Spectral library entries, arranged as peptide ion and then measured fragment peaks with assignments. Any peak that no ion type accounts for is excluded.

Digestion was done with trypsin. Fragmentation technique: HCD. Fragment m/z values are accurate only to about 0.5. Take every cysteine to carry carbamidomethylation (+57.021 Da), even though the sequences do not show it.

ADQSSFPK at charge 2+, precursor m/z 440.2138
(120.06 33.03) (imm. F) / (128.99 20.18) (y1-H2O) / (147.12 20.76) (y1) / (159.03 26.73) (a2) / (186.95 11.67) (b2) / (226.07 21.31) (y2-H2O) / (244.14 100.00) (y2) / (391.19 11.61) (y3) /
(478.14 8.06) (y4) / (547.19 2.26) (y5-H2O) / (565.24 16.44) (y5) / (675.36 2.90) (y6-H2O) / (676.31 14.59) (y6-NH3) / (677.23 2.26) (y6-NH3 isotope) / (693.30 5.49) (y6) / (808.32 5.33) (y7)
Chance of being right: 99%